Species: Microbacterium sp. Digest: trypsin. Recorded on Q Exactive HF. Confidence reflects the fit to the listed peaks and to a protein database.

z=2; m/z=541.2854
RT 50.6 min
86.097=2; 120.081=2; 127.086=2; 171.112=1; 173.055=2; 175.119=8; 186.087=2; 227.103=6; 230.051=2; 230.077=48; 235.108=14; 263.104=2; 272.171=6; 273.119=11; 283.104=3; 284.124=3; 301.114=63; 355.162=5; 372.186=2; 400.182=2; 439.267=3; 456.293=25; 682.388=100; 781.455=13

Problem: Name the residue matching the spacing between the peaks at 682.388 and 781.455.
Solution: Observed 99.067, residue mass 99.068, matched to valine (V).

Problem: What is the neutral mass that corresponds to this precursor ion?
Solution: Take the m/z, subtract 1.00728, multiply what remains by 2, and you get 1080.556 Da.

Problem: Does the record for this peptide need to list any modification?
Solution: No, none to report.

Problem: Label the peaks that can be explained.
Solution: [(682.388, "y6"), (301.114, "b4"), (230.077, "b3"), (456.293, "y4"), (781.455, "y7"), (273.119, "a4"), (175.119, "y1"), (227.103, "int PE"), (439.267, "y4-NH3"), (283.104, "b4-H2O"), (400.182, "b5"), (372.186, "a5"), (86.097, "immonium L/I"), (173.055, "b2"), (186.087, "int GGA"), (171.112, "int AV")]

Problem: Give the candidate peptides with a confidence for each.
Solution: DGGAVPEPALR, 99%

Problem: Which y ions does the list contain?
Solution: y1, y4, y6 and y7.